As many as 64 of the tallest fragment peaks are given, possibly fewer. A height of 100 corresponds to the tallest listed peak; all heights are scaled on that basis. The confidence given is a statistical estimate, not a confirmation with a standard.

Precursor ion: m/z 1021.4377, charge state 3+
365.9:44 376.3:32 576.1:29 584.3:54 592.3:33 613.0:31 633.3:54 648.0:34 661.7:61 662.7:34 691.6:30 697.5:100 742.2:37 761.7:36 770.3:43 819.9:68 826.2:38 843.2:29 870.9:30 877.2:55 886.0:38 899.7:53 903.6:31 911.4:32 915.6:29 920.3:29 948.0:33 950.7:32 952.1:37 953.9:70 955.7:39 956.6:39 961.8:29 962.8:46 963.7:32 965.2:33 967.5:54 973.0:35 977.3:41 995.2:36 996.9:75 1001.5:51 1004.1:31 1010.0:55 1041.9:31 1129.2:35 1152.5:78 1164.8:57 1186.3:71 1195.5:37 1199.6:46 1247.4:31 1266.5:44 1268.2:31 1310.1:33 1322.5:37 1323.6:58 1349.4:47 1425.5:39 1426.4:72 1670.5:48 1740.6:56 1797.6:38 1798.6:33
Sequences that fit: no confident match

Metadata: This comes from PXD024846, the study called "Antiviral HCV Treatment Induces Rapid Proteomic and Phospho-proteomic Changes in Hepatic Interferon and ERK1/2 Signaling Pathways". The material is from Homo sapiens. Spectra were acquired on Orbitrap Fusion. Expect fragment mass errors of up to 0.5 m/z.